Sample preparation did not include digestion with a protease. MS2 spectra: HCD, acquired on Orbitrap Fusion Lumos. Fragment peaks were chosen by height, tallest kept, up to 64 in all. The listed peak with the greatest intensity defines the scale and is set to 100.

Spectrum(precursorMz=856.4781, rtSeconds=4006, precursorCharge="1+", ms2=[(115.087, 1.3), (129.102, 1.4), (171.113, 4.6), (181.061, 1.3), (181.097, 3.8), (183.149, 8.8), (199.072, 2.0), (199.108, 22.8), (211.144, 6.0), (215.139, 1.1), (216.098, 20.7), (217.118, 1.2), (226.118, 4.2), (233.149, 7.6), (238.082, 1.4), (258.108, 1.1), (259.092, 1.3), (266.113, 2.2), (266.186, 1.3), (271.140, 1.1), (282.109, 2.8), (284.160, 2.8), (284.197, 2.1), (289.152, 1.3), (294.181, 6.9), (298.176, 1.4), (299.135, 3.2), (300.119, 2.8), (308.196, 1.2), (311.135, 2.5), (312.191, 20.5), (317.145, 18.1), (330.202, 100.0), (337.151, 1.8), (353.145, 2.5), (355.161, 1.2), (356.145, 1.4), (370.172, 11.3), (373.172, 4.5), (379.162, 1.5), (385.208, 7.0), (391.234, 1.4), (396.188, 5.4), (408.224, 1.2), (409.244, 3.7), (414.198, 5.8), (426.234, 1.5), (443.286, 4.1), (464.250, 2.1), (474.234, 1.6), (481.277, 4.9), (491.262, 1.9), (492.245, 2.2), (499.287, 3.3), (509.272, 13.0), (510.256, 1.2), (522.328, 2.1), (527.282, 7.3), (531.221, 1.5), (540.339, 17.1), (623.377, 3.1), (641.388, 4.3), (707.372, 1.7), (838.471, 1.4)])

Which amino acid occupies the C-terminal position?
Leucine or isoleucine, L/I.

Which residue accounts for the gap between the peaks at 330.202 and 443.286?
Taking the difference yields 113.084, in agreement with leucine or isoleucine (L/I), residue mass 113.084.

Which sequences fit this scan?
SQTPLPTI
Confidence: 99%
Lower-ranked matches: none in contention

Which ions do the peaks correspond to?
  171.113 int. TP-CO
  181.097 int. TP-H2O
  183.149 int. PL-CO
  199.108 int. TP
  211.144 int. PL
  215.139 y2-H2O
  216.098 b2
  233.149 y2
  289.152 a3
  308.196 int. PLP
  312.191 y3-H2O
  317.145 b3
  330.202 y3
  396.188 b4-H2O
  409.244 int. TPLP
  414.198 b4
  443.286 y4
  499.287 a5
  509.272 b5-H2O
  510.256 b5-NH3
  522.328 y5-H2O
  527.282 b5
  540.339 y5
  623.377 y6-H2O
  641.388 y6
  707.372 b7-H2O
  838.471 p-H2O

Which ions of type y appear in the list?
y2, y3, y4, y5 and y6.

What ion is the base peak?
Ion: y3. m/z: 330.202. Corresponds to the last 3 residues (PTI), charge 1+.